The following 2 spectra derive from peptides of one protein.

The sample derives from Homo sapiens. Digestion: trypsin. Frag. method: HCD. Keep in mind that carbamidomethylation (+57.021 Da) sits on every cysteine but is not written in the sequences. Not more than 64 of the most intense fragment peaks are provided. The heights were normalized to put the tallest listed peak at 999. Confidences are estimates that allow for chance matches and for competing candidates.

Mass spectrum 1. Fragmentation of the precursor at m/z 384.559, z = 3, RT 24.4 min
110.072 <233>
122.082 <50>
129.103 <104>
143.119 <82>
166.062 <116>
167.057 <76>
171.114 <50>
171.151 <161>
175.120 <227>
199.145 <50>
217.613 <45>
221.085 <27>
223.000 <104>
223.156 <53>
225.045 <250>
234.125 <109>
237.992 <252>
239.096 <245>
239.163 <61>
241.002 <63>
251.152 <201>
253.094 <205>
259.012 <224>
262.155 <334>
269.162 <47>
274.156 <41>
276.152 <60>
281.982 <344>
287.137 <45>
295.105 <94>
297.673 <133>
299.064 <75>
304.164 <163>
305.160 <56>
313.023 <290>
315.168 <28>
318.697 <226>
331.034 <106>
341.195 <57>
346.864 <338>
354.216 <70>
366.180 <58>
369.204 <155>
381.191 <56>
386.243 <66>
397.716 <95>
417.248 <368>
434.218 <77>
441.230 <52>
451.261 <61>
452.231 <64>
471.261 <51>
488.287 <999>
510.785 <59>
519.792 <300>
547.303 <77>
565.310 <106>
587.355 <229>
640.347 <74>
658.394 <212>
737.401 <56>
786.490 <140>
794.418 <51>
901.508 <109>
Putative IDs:
  IHDKAVALER, 99%
Labelled peaks:
* 110.07 = imm(H)
* 143.12 = int(AV-CO)
* 171.11 = int(AV)
* 175.12 = y(1)
* 223.16 = a(2)
* 251.15 = b(2)
* 253.09 = int(HD)
* 274.16 = b(5)-H2O²⁺
* 287.14 = y(2)-NH3
* 304.16 = y(2)
* 315.17 = int(DKA)
* 346.86 = y(9)³⁺
* 366.18 = b(3)
* 381.19 = int(HDK)
* 417.25 = y(3)
* 451.26 = y(8)²⁺
* 452.23 = int(HDKA)
* 471.26 = y(4)-NH3
* 488.29 = y(4)
* 510.79 = y(9)-H2O²⁺
* 519.79 = y(9)²⁺
* 547.30 = b(5)-H2O
* 565.31 = b(5)
* 587.36 = y(5)
* 658.39 = y(6)
* 786.49 = y(7)
* 901.51 = y(8)

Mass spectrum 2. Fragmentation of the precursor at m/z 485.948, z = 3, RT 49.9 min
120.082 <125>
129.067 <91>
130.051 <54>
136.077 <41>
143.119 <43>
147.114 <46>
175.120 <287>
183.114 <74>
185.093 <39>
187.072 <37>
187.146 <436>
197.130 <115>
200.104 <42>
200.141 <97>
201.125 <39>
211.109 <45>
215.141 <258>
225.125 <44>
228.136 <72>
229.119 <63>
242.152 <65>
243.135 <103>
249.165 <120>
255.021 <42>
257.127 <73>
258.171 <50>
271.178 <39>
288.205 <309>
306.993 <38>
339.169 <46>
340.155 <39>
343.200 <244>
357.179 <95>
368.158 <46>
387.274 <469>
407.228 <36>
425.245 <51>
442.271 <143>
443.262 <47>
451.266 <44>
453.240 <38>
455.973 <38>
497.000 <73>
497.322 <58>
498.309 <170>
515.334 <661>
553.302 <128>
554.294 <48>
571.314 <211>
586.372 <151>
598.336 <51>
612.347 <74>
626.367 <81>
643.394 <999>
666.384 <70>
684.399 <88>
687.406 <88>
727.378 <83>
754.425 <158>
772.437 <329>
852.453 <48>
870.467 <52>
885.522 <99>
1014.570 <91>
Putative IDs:
  TLQVELEGAQVLR, 99%
Labelled peaks:
* 129.07 = int(GA)
* 175.12 = y(1)
* 187.07 = int(EG)
* 187.15 = a(2)
* 197.13 = b(2)-H2O
* 200.10 = int(AQ)
* 200.14 = int(QV-CO)
* 201.13 = int(VE-CO)
* 211.11 = int(VE-H2O)
* 215.14 = b(2)
* 225.13 = int(EL-H2O)
* 228.14 = int(QV)
* 229.12 = int(VE)
* 242.15 = int(LQ)
* 243.14 = int(EL)
* 257.13 = int(GAQ)
* 258.17 = y(4)²⁺
* 271.18 = y(2)-NH3
* 288.21 = y(2)
* 339.17 = int(QVE-H2O)
* 343.20 = b(3)
* 357.18 = int(QVE)
* 387.27 = y(3)
* 425.25 = b(4)-NH3
* 442.27 = b(4)
* 443.26 = y(8)²⁺
* 497.32 = y(4)-H2O
* 498.31 = y(4)-NH3
* 515.33 = y(4)
* 553.30 = b(5)-H2O
* 571.31 = b(5)
* 586.37 = y(5)
* 612.35 = y(11)-H2O²⁺
* 626.37 = y(6)-NH3
* 643.39 = y(6)
* 666.38 = b(6)-H2O
* 684.40 = b(6)
* 754.43 = y(7)-H2O
* 772.44 = y(7)
* 852.45 = b(8)-H2O
* 870.47 = b(8)
* 885.52 = y(8)
* 1014.57 = y(9)

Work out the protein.
Myomegalin (PDE4DIP, Q5VU43).